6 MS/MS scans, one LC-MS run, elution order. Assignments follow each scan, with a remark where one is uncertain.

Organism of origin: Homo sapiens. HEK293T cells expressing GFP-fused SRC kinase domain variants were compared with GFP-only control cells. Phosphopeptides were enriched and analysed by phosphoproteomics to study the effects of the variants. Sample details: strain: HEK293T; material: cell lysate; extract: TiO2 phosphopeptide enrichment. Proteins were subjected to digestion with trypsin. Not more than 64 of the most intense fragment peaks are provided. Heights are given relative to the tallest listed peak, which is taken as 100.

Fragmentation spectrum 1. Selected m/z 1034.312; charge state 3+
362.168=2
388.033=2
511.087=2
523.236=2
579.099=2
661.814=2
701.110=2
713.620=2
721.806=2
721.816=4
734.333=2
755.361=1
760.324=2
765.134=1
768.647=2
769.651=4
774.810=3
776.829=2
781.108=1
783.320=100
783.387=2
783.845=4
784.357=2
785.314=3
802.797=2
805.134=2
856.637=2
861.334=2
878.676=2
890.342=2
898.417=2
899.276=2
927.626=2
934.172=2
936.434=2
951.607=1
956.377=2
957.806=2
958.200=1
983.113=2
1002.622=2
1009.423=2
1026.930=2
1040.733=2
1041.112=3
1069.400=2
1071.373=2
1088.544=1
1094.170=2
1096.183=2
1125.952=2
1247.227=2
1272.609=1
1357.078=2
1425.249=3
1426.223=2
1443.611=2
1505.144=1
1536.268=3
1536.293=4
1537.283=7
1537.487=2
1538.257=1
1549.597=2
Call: no reliable match

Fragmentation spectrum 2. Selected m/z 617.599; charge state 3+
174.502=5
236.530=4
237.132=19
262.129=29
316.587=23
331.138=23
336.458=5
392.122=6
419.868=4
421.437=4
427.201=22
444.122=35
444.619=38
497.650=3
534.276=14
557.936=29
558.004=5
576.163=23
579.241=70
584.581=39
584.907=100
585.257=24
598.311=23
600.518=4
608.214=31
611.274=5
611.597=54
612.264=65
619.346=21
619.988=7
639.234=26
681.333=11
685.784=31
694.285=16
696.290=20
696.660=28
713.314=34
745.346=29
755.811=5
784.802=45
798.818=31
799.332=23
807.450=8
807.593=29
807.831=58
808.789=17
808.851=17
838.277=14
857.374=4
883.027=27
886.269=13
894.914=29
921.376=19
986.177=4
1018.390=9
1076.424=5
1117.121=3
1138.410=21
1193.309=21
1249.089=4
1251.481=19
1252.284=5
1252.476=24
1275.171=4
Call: not identified

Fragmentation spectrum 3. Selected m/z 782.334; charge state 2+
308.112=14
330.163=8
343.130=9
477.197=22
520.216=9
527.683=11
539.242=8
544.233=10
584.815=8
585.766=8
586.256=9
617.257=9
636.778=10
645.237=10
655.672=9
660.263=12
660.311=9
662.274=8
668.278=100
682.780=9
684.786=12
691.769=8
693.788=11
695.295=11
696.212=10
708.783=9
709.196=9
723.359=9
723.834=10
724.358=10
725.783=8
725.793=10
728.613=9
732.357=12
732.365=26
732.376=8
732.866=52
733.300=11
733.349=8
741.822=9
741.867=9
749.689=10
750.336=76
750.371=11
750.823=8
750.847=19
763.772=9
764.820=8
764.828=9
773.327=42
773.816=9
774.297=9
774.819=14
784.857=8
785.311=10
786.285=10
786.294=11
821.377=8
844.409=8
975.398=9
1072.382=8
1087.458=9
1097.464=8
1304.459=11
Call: IDTM[Oxidation]GTY[Phospho]HGMTLK (near certain)
Backbone bonds with an ion: 6 of 12
Annotation: y11++ at 668.28, parent-H2O++ at 773.33, b4 at 477.20, b11 at 1304.46, y12-CH4SO++ at 693.79, b9-H2O++ at 527.68, y9++ at 544.23, y12++ at 725.79, y9 at 1087.46, parent-NH3++ at 773.82, b6-H2O at 617.26, b9 at 1072.38, parent-H3PO4++ at 733.35, b3 at 330.16

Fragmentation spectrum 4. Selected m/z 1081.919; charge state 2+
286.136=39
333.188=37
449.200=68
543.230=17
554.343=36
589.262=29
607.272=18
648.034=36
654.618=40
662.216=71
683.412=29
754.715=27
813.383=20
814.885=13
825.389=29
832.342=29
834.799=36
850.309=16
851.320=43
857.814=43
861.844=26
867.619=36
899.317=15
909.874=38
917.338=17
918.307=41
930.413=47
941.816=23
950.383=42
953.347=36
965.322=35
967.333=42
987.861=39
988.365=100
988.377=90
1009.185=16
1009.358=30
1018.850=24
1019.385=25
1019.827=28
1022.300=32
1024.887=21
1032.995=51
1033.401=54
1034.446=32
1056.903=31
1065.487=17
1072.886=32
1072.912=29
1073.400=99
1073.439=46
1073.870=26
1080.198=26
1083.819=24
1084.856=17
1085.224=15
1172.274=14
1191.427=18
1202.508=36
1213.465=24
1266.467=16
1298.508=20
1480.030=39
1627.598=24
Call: STPYSAY[Phospho]DPETY[Phospho]TGHWK (very likely)
Backbone bonds with an ion: 9 of 16
Annotation: parent-NH3++ at 1073.40, internal PYSAY[Phospho] at 662.22, b4 at 449.20, y13++ at 857.81, b3 at 286.14, y15++ at 987.86, y2 at 333.19, b8 at 965.32, parent-H2O++ at 1072.91, b6-H2O at 589.26, y12 at 1627.60, b6 at 607.27, b10 at 1191.43, b7 at 850.31

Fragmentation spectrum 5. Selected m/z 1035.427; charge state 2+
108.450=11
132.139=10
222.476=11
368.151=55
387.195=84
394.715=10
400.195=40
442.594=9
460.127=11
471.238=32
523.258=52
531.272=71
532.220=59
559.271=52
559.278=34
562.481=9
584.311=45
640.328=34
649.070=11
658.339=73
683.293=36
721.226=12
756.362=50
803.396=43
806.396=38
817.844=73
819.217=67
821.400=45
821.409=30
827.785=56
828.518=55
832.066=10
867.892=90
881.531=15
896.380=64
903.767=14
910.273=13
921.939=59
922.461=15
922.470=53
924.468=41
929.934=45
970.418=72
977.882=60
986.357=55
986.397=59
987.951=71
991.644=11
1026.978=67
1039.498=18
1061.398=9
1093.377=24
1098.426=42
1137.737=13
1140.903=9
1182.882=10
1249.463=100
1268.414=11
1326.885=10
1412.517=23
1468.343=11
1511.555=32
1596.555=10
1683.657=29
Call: VGSESVVYTGDY[Phospho]NMTPDR (likely) / VGSESVVY[Phospho]TGDYNMTPDR (long shot)
These differ only in where the modification sits.
Annotation, taking the likeliest candidate: y10 at 1249.46, y3 at 387.20, b7 at 658.34, a6 at 531.27, b6 at 559.27, b8 at 821.40, b8-H2O at 803.40, b7-H2O at 640.33, b15 at 1683.66, y11 at 1412.52

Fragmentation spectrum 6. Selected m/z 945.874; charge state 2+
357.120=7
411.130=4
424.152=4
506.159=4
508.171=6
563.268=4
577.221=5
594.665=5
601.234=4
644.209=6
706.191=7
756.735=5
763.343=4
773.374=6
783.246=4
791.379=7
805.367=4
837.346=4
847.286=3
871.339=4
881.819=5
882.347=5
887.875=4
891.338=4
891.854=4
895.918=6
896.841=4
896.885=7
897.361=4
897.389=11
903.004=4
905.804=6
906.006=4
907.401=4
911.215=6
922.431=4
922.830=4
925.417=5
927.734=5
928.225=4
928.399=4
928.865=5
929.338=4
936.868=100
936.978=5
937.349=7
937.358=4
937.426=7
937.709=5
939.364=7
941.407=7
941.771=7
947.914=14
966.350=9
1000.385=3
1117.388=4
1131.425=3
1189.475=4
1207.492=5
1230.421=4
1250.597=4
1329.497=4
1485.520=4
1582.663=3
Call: ERY[Phospho]DNLEMEY[Phospho]LQK (long shot)
Annotation: parent-H2O++ at 936.87, parent-H3PO4++ isotope at 897.39, parent-H3PO4++ at 896.89, b4 at 644.21, parent-NH3++ at 937.36, b6 at 871.34, b8 at 1131.43, b7 at 1000.39